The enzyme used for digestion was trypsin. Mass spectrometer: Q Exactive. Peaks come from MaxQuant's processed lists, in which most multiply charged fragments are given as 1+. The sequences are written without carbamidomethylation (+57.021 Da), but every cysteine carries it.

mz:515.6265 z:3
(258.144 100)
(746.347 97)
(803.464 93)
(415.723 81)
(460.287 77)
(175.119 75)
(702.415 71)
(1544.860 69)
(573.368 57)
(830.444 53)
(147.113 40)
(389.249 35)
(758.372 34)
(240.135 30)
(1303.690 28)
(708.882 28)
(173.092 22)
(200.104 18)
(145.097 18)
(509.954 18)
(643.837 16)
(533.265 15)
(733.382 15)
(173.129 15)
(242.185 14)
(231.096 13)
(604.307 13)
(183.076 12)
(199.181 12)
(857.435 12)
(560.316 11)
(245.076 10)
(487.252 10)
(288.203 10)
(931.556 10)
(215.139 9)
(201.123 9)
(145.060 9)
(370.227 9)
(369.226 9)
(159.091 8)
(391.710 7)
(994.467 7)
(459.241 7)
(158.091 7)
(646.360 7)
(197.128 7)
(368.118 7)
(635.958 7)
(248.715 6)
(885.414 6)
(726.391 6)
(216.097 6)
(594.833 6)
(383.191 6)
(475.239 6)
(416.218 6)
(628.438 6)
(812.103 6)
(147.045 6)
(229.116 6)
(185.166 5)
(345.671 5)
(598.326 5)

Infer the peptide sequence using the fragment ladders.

For the precursor at m/z 515.6265 in charge state 3+, the neutral mass is 1543.858 Da.

y-ion ladder, read starting at the C-terminus, from H2O plus a proton (19.018):
y1 175.119: +156.101 = R
y2 288.203: +113.084 = L/I
y3 389.249: +101.046 = T
y4 460.287: +71.038 = A
y5 573.368: +113.081 = L/I
y6 702.415: +129.047 = E
y7 803.464: +101.049 = T
y8 931.556: +128.092 = K
y(n) 1303.690: +372.134 = a gap, not read here
From the last y ion to the whole peptide (MH+): 241.17 = tentatively K + L/I, order unknown

Reading, N- to C-terminus: [241.17][372.134]KTELATLR (unresolved stretches are given as masses). I and L are not distinguished.

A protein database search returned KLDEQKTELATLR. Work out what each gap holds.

Gap 241.17 -> KL (241.179)
Gap 372.134 -> DEQ (372.128)
The whole peptide comes to 1543.857 Da, against 1543.858 measured.

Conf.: 99%
Peak annotations:
175.119 y_1
288.203 y_2
389.249 y_3
460.287 y_4
573.368 y_5
702.415 y_6
803.464 y_7
931.556 y_8
594.833 y_10++
1303.690 y_11
708.882 y_12++
242.185 b_2
158.091 y_1-NH3
643.837 y_11-NH3++
509.954 precursor-NH3+++
1544.860 precursor
487.252 int. EQKT